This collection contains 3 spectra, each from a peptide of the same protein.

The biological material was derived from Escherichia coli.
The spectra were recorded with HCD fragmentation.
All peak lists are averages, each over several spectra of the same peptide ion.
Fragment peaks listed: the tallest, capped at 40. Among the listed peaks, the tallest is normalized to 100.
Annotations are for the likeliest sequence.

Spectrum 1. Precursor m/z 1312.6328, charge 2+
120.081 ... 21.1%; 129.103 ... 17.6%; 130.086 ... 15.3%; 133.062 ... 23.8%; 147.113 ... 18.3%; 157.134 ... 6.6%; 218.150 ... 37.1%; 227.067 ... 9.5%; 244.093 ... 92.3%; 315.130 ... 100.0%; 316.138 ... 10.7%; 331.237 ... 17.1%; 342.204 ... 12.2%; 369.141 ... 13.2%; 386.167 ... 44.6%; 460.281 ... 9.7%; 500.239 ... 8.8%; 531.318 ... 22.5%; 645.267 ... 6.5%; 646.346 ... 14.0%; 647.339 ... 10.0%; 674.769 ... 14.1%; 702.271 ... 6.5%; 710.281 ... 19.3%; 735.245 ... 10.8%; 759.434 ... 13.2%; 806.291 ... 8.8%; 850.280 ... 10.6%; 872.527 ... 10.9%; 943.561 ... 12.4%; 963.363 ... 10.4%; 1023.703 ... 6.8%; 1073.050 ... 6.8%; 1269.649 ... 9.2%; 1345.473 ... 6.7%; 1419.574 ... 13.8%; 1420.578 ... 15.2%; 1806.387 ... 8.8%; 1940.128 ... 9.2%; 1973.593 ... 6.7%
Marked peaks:
  147.113 y1 +K
  218.150 y2 +A
  331.237 y3 +L
  460.281 y4 +E
  531.318 y5 +A
  646.346 y6 +D
  759.434 y7 +L
  872.527 y8 +L
  943.561 y9 +A
  244.093 b2 +DQ
  315.130 b3 +A
  386.167 b4 +A
  129.103 y1-H2O
  130.086 y1-NH3
  227.067 b2-NH3
  369.141 b4-NH3
  702.271 b14-H2O++
  342.204 internal LLD
  120.081 Imm-F
  316.138 b3 M+1
  647.339 y6 M+1
Possible peptides:
#1 DQAAIDASCKECDALFALLDAELAK	0.99

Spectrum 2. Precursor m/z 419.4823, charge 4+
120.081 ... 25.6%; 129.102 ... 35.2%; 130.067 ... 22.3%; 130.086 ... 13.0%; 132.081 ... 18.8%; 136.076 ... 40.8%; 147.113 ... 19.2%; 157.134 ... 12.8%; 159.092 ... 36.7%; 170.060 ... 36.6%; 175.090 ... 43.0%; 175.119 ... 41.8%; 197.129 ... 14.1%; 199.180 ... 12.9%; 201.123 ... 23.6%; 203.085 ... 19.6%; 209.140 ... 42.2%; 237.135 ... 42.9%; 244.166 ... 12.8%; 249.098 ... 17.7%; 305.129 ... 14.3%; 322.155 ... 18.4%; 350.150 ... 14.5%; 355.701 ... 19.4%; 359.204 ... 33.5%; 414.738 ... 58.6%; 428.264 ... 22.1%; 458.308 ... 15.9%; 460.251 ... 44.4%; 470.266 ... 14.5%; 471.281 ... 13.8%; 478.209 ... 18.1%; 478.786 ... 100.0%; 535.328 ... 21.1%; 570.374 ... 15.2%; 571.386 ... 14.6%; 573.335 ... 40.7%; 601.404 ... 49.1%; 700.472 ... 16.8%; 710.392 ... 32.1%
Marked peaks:
  147.113 y1 +K
  570.374 y5
  428.264 y7++ +ER
  478.786 y8++ +T
  535.328 y9++ +L
  350.150 b2 +WY
  478.209 b3 +Q
  129.102 y1-H2O
  130.086 y1-NH3
  322.155 a2
  136.076 Imm-Y
  159.092 Imm-W
Possible peptides:
#1 WYQQLTERPAVRK	0.99

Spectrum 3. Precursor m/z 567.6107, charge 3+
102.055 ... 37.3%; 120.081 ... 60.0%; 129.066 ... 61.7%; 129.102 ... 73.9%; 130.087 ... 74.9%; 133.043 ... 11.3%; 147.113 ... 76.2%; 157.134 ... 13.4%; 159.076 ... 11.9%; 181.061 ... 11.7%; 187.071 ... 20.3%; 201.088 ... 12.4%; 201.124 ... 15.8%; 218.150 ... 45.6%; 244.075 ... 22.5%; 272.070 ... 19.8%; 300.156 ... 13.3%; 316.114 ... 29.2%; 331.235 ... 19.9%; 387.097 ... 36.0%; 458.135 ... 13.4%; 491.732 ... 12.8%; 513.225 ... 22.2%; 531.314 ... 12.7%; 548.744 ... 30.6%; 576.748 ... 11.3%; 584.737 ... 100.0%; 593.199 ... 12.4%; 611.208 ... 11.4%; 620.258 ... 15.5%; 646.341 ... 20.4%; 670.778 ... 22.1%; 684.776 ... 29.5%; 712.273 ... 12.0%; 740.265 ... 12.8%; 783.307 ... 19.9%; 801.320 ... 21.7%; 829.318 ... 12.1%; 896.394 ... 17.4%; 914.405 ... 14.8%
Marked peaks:
  147.113 y1 +K
  218.150 y2 +A
  331.235 y3 +L
  531.314 y5 +AE
  646.341 y6 +D
  611.208 b5
  829.318 b7 +FA
  129.102 y1-H2O
  130.087 y1-NH3
  201.124 y2-NH3
  272.070 b2-H2O
  593.199 b5-H2O
  740.265 b6-H2O
  102.055 a1
  801.320 a7
  300.156 internal LDA
  316.114 internal DAE
  120.081 Imm-F
  133.043 Imm-C(cam)
Possible peptides:
#1 EC[Carbamidomethyl]DALFALLDAELAK with a sodium ion in place of a proton (+21.982 Da); the site is not settled	0.99

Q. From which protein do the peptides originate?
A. Glutathione S-transferase GstB (gstB, P0ACA7).

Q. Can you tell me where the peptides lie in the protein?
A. DQAAIDASCKECDALFALLDAELAK (126-150), ECDALFALLDAELAK (136-150), WYQQLTERPAVRK (189-201).

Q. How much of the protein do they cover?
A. 18% of the sequence (38 out of 208 residues).